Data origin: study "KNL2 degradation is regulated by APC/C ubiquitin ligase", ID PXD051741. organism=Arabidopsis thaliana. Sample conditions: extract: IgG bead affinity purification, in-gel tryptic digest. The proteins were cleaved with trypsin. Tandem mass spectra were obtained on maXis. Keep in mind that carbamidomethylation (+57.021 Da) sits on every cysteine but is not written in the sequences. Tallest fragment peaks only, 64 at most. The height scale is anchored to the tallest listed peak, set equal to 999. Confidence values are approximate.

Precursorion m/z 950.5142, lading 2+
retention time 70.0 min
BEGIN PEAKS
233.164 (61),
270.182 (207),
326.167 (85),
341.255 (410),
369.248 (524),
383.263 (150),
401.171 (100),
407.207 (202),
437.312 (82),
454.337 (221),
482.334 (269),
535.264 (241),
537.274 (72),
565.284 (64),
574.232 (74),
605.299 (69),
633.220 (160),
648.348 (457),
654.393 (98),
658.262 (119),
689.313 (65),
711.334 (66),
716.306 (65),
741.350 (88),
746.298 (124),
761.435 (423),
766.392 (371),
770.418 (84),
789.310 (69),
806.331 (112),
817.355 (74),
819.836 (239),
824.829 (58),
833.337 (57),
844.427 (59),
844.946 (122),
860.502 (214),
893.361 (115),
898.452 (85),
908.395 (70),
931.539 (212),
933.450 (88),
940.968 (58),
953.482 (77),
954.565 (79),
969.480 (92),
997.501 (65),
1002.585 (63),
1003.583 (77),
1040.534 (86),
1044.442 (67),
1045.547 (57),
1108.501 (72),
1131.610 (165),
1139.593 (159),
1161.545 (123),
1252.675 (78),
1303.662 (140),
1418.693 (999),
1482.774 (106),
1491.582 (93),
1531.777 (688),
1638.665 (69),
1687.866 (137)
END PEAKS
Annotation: y3 = 407.207 | y4 = 535.264 | y5 = 648.348 | y6 = 761.435 | y7 = 860.502 | y8 = 931.539 | y9 = 1002.585 | y10 = 1131.610 | y12 = 1303.662 | y13 = 1418.693 | y14 = 1531.777 | y14^2+ = 766.392 | y16 = 1687.866 | y16^2+ = 844.427 | b3 = 270.182 | b4 = 369.248 | b5 = 482.334 | b9 = 898.452 | b10 = 969.480 | b11 = 1040.534 | b12 = 1139.593 | b13 = 1252.675 | a4 = 341.255 | a5 = 454.337 | int. IGVL = 383.263 | y9 M+1 = 1003.583
Sequence: VIGVLN(deam)GDEAAVILQTMR
Assignment confidence: 99%
Chemical formula: C82H142N22O27S | Monoisotopic mass: 1899.0135 Da | Matched intensity: 67% | Backbone bonds with an ion: 13 of 17 | Stretches of unproven order: V1-I2, G7-D8, T16-R18